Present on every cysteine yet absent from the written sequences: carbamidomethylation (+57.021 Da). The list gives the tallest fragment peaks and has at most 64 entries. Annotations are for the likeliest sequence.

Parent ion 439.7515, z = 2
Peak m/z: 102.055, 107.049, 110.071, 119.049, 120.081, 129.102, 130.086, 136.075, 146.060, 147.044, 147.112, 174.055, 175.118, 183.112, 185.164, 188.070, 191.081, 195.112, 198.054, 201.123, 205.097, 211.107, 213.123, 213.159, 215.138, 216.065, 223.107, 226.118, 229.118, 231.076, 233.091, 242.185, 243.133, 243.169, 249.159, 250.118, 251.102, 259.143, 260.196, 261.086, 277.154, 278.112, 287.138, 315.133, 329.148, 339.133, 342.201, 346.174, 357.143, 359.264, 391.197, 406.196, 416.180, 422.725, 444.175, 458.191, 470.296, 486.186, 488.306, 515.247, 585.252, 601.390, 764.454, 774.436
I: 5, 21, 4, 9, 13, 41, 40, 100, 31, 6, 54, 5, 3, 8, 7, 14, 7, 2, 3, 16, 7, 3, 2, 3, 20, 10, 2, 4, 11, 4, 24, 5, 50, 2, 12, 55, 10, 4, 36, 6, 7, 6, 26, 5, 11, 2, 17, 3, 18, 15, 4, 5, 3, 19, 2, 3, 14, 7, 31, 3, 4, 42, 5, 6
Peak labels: 136.075 = Y immonium | 250.118 = a2 | 147.112 = y1 | 243.133 = internal LE | 601.390 = y5 | 129.102 = y1-H2O | 130.086 = y1-NH3 | 260.196 = y2 | 488.306 = y4 | 215.138 = internal LE-CO | 342.201 = internal LEV | 201.123 = internal EV-CO | 359.264 = y3 | 470.296 = y4-H2O | 249.159 = internal YL-CO | 229.118 = internal EV | 185.164 = internal VL-CO | 277.154 = internal YL | 261.086 = b2-NH3 | 278.112 = b2 | 242.185 = y2-H2O | 764.454 = y6 | 406.196 = internal YLE | 102.055 = E immonium | 391.197 = b3 | 211.107 = internal EV-H2O | 213.159 = internal VL | 243.169 = y2-NH3
Sequence: NYLEVLK (0.99)
Modifications: none | Formula: C41H67N9O12 | Theoretical neutral mass: 877.4909 Da | Intensity explained: 67% | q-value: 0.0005 | Protein's organism: Brugia malayi | Stretches of unproven order: none

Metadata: Origin (species): Brugia malayi. Experimental condition: material: microfilariae; time: microfilariae; treatment: PNGase F deglycosylation in 18O water; extract: total tryptic peptides (no enrichment). The protein sample was treated with trypsin for digestion. Spectra from Q Exactive, fragmentation method HCD.